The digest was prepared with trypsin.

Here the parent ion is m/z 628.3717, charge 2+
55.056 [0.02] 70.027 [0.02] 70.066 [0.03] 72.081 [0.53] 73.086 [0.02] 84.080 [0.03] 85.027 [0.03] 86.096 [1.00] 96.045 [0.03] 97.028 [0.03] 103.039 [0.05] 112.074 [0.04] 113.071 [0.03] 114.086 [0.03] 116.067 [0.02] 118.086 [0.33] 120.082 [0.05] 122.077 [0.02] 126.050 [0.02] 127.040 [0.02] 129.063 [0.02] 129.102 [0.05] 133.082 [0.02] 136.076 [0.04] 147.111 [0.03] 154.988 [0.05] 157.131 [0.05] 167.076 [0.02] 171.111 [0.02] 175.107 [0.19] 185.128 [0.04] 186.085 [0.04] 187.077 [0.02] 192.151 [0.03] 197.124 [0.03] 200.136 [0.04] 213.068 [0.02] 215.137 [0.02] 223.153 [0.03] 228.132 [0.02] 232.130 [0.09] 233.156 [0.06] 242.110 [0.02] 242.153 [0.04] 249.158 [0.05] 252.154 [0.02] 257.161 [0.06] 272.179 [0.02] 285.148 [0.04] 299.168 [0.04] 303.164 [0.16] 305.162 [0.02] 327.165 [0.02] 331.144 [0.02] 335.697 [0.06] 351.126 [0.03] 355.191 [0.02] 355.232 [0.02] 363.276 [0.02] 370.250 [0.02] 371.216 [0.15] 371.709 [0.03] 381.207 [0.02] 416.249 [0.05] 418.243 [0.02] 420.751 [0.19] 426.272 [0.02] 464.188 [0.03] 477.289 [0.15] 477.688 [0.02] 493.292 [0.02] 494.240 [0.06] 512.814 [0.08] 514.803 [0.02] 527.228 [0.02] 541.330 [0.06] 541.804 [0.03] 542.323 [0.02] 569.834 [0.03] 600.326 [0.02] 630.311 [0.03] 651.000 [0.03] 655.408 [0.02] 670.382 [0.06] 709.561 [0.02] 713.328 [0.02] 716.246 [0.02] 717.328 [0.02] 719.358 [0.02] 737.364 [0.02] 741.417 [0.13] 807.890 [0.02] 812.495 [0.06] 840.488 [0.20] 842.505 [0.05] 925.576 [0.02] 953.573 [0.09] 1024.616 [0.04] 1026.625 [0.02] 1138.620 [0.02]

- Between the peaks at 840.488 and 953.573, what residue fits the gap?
  The match is leucine or isoleucine (L/I): gap 113.085, residue mass 113.084.

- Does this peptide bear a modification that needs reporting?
  Modifications to report: none.

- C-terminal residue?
  Residue: valine (V).

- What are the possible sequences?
  RTEVLAAVIAGGV, confident

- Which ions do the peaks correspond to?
  y1: 118.086
y2: 175.107
y3: 232.130
y4: 303.164
y5: 416.249
b6: 670.382
b6^2+: 335.697
b7: 741.417
b7^2+: 371.216
b8: 840.488
b8^2+: 420.751
b9: 953.573
b9^2+: 477.289
b10: 1024.616
b10^2+: 512.814
b11^2+: 541.330
b12^2+: 569.834
a8: 812.495
a9: 925.576
internal-LA-CO: 157.131
internal-AV: 171.111
internal-LA: 185.128
internal-AGG: 186.085
internal-IAGG: 299.168
internal-VLAA: 355.232
imm V: 72.081
imm L/I: 86.096
imm V isotope: 73.086

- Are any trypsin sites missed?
  1, C-terminal to R1.

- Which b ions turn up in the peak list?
  b6, b7, b8, b9, b10, b11 and b12.

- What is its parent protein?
  Syndecan (SDC2, A0A8C2PAF2), residues 452 to 464.

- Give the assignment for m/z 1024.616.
  m/z 1024.616 is b10: the first 10 residues (RTEVLAAVIA), charge 1+.